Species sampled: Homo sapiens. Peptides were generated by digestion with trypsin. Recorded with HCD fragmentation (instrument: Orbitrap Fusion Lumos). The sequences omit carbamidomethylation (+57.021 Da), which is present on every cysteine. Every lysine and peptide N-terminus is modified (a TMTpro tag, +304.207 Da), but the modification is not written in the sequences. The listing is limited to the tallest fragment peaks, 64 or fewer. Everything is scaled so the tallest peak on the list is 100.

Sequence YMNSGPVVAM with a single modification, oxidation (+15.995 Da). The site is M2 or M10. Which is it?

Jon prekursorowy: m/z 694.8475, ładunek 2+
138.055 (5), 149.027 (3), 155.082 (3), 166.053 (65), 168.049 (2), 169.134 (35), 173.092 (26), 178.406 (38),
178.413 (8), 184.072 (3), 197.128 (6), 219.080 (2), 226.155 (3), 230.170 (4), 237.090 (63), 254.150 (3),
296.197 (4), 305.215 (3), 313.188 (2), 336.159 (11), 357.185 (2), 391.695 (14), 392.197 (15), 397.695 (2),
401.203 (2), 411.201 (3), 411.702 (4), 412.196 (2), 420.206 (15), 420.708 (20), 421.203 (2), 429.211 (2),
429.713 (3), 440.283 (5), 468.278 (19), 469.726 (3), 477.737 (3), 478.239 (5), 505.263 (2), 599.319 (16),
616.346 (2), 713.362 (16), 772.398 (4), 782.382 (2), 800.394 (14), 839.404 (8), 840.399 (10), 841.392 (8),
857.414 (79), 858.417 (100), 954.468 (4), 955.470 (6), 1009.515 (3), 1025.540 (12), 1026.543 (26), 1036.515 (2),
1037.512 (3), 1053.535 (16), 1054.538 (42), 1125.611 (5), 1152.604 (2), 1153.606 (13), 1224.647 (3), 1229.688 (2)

The position is M10, as in YMNSGPVVAM[Oxidation]. The site that agrees with y1 at 166.053, y2 at 237.090 and b5 at 857.414 is M10 and not M2.

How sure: near certain, 99%
Assignments: 155.082 = internal-GP, 166.053 = y1, 169.134 = internal-PV-CO, 173.092 = y2-CH4SO, 197.128 = internal-PV, 219.080 = y2-H2O, 237.090 = y2, 254.150 = internal-GPV, 296.197 = internal-PVV, 305.215 = intact tag, 336.159 = y3, 440.283 = a1, 468.278 = b1, 599.319 = b2, 713.362 = b3, 772.398 = a4, 782.382 = b4-H2O, 800.394 = b4, 839.404 = b5-H2O, 857.414 = b5, 954.468 = b6, 1025.540 = a7, 1036.515 = b7-NH3, 1053.535 = b7, 1152.604 = b8